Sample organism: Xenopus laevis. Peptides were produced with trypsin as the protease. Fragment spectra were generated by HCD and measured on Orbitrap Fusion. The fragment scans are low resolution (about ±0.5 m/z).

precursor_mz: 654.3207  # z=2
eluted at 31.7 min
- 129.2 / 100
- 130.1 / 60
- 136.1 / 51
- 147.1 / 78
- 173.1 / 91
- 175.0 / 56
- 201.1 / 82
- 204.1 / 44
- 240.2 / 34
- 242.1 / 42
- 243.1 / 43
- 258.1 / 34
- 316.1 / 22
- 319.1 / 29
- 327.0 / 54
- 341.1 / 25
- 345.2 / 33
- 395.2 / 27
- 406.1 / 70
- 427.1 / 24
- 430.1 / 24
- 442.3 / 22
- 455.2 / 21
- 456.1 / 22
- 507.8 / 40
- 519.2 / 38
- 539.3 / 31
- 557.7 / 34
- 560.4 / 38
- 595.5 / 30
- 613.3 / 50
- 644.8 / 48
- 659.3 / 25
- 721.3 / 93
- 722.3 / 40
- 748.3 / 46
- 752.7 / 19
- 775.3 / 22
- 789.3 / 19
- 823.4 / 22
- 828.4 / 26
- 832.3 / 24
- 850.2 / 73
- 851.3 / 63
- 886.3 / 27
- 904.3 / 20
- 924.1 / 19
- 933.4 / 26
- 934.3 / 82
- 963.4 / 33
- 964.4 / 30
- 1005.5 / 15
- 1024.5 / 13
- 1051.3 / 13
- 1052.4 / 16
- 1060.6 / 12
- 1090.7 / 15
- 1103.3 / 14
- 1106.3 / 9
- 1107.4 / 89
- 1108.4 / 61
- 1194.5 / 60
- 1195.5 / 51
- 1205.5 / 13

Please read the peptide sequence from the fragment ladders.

The precursor at m/z 654.3207 with charge 2+ has a neutral mass of 1306.627 Da.

y ladder, read from the C-terminal end, beginning with water plus a proton (19.018):
y1 147.1: +128.1 = K/Q
y2 204.1: +57.0 = G
y3 319.1: +115.0 = D
y4 406.1: +87.0 = S
y5 519.2: +113.1 = L/I
y7 721.3: +202.1 = maybe A + M, or C + V, or D + S, or T + T; order not shown
y8 850.2: +128.9 = E
y9 963.4: +113.2 = L/I
y11 1107.4: +144.0 = maybe G + S; order not shown
y12 1194.5: +87.1 = S
Taking the last y ion from MH+ leaves 113.1 = L/I

b ladder (N-terminus first), start = proton (1.007):
b2 201.1: +200.1 = maybe A + E, or C + P, or L/I + S, or T + V; order not shown
b3 258.1: +57.0 = G
b4 345.2: +87.1 = S
b 789.3: +444.1 = a gap, left open

Sequence with mass gaps: LSGSLE{202.1}LSDG(K/Q). I and L are not distinguished.

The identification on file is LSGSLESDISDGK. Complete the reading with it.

202.1 = SD (calculated 202.059)
The whole peptide comes to 1306.625 Da, against 1306.627 measured.

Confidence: 0.99
Fragment assignments: 147.1 y1, 173.1 a2, 201.1 b2, 204.1 y2, 258.1 b3, 319.1 y3, 345.2 b4, 406.1 y4, 519.2 y5, 721.3 y7, 722.3 y7 isotope, 789.3 b8, 832.3 y8-H2O, 850.2 y8, 963.4 y9, 1107.4 y11, 1108.4 y11 isotope, 1194.5 y12, 1195.5 y12 isotope